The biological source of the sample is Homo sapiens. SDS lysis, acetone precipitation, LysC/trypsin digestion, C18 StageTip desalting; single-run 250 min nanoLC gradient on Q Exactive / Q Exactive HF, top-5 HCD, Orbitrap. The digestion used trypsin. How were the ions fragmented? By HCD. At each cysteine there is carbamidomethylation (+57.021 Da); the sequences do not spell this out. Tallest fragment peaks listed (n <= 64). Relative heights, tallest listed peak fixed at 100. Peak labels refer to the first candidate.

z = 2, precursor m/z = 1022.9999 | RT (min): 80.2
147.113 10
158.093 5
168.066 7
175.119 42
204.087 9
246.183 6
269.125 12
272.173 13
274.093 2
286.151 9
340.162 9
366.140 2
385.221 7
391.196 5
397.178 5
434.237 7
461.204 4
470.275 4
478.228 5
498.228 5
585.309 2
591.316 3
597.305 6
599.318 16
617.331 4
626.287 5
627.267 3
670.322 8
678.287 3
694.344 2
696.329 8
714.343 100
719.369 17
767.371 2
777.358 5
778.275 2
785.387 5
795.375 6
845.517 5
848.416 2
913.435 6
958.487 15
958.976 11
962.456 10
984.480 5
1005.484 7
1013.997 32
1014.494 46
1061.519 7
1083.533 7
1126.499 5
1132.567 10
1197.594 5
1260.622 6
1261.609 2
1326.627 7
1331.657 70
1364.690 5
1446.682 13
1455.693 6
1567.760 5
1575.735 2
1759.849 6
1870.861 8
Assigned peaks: 158.09: y_1-17, 175.12: y_1, 269.13: b_2-17, 286.15: b_2, 340.16: b_3-17, 391.20: y_3, 461.20: y_4-17, 470.28: b_4, 478.23: y_4, 591.32: y_5, 599.32: b_5, 696.33: b_6-18, 714.34: b_6, 719.37: y_6, 767.37: b_7-18, 785.39: b_7, 848.42: y_7, 913.44: b_8, 958.49: y_17^2, 962.46: y_8, 984.48: b_9, 1014.00: precursor-18^2, 1014.49: precursor-17^2, 1061.52: y_9, 1083.53: b_10, 1132.57: y_10, 1197.59: b_11, 1260.62: y_11, 1326.63: b_12, 1331.66: y_12, 1446.68: y_13, 1567.76: b_14, 1575.74: y_14, 1759.85: y_16, 1870.86: b_17
Proposed sequence: ERALEDAQAVNEQLSSER
Match confidence: secure, 99%
Bond coverage: 15 of 17; Protein: Centrosomal protein of 131 kDa (CEP131, Q9UPN4); Protein positions: 976-993; Taxon: Homo sapiens; Stretches of unproven order: A3-L4, S16-E17